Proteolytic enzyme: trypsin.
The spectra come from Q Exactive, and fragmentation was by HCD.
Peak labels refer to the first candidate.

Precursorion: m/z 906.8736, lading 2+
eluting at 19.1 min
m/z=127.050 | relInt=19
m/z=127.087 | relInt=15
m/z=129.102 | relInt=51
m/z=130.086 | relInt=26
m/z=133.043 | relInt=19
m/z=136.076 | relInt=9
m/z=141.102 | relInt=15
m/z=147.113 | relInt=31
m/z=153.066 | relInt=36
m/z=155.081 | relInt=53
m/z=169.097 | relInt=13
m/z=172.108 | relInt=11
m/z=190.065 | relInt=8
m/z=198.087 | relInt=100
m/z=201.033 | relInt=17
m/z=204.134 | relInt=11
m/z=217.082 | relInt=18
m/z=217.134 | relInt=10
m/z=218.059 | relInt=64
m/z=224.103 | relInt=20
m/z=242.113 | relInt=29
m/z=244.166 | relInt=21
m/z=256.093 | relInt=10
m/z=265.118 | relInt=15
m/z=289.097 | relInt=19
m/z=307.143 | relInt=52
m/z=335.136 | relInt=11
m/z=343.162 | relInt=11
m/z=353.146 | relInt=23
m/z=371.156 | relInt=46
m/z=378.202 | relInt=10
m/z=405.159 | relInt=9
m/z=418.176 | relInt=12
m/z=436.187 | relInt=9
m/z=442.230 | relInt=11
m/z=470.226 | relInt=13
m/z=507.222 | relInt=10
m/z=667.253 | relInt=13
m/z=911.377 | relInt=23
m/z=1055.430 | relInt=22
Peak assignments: y1-H2O = 129.102 | y1-NH3 = 130.086 | imm(C(cam)) = 133.043 | y1 = 147.113 | a2 = 190.065 | b2 = 218.059 | int(PGS-H2O) = 224.103 | int(PGS) = 242.113 | b3 = 289.097 | y2 = 307.143 | int(PGSE) = 371.156 | int(PFC(+57.02)) = 405.159 | y3-H2O = 418.176 | y3 = 436.187 | int(PGSEV) = 470.226 | y4 = 507.222 | y5 = 667.253 | y7 = 911.377 | y9 = 1055.430
Suggested sequence: GC(+57.02)APGSEVGSPFC(+57.02)AQ(+0.98)C(+57.02)K, secure
Mass error: +2.7 ppm
Matched intensity: 52%
Bond coverage: 9 of 16
Precursor neutral mass: 1811.733 Da